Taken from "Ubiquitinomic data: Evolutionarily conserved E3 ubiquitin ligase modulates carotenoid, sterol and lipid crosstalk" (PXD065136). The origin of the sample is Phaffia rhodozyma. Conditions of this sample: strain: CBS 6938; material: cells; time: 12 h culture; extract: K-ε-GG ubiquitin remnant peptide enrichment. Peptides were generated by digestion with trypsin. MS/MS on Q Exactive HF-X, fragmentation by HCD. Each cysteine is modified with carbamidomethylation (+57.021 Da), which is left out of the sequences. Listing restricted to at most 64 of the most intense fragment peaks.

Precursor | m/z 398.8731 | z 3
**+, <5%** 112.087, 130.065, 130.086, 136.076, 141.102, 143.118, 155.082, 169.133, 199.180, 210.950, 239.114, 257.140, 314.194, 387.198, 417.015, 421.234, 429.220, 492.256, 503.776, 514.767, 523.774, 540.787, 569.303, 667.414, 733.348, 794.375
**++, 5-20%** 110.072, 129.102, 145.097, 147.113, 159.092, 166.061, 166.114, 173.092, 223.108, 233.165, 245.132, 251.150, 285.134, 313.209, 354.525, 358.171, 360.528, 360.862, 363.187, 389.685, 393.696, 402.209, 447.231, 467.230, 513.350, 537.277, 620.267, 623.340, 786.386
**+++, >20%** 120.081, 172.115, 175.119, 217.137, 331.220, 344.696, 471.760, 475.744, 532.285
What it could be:
#1 MLFDK(gg)DRR (almost certain, 99%)
PTMs: a diglycine remnant of ubiquitin on K5; Theoretical neutral mass: 1193.5975 Da; Error: -0.0 ppm; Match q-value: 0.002; Taxon: Phaffia rhodozyma; Order not fixed by the main ion series: K5-D6
Assigned peaks: 175.119 is y1; 331.220 is y2; 166.114 is y2++; 344.696 is y4++; 402.209 is y5++; 475.744 is y6++; 532.285 is y7++; 245.132 is b2; 313.209 is y2-H2O; 314.194 is y2-NH3; 429.220 is y3-NH3; 786.386 is y5-NH3; 393.696 is y5-NH3++; 467.230 is y6-NH3++; 523.774 is y7-NH3++; 217.137 is a2; 358.171 is internal DK(gg); 620.267 is internal FDK(gg)D; 112.087 is Imm-R-NH3; 120.081 is Imm-F